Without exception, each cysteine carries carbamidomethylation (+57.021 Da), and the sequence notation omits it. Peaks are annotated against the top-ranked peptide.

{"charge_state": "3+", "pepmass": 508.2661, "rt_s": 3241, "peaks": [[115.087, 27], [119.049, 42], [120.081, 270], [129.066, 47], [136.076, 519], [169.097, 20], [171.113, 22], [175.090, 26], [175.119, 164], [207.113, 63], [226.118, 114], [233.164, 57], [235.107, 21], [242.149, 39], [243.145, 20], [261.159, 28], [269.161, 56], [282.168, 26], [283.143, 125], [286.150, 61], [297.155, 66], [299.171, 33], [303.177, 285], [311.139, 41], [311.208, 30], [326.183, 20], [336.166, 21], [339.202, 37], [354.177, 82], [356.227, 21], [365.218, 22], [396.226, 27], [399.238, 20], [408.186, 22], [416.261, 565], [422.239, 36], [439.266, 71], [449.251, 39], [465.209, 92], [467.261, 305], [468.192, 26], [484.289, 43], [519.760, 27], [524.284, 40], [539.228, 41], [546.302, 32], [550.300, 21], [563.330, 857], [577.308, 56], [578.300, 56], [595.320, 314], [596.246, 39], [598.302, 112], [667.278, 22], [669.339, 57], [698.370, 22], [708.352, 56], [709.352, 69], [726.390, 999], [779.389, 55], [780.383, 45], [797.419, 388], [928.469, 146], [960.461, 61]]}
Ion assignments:
- y1 +R, 175.12
- y2 +Q, 303.18
- y3 +L, 416.26
- y4 +F, 563.33
- y4 2+, 282.17
- y5 +Y, 726.39
- y7 +MA, 928.47
- b2 +AG, 129.07
- b3 +P, 226.12
- b4 +A, 297.16
- b5 +G, 354.18
- b6 +L, 467.26
- b7 +Q, 595.32
- b10 +MAY, 960.46
- y2-NH3, 286.15
- y3-NH3, 399.24
- y4-NH3, 546.30
- b5-H2O, 336.17
- b6-H2O, 449.25
- b7-H2O, 577.31
- b8-H2O, 708.35
- b9-H2O, 779.39
- a4, 269.16
- a5, 326.18
- a6, 439.27
- PA internal, 169.10
- GL internal, 171.11
- AY-CO internal, 207.11
- FL-CO internal, 233.16
- AY internal, 235.11
- LQ internal, 242.15
- FL internal, 261.16
- YF-CO internal, 283.14
- GLQ internal, 299.17
- YF internal, 311.14
- PAGL internal, 339.20
- PAGLQM internal, 598.30
- immonium F, 120.08
- immonium Y, 136.08
Call: AGPAGLQMAYFLQR 0.99
Modifications: none; Precursor mass error: +0.2 ppm; Explained intensity: 82%; Stretches of unproven order: A1-G2, M8-A9

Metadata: The sample material stems from Homo sapiens. Fragmentation method: HCD.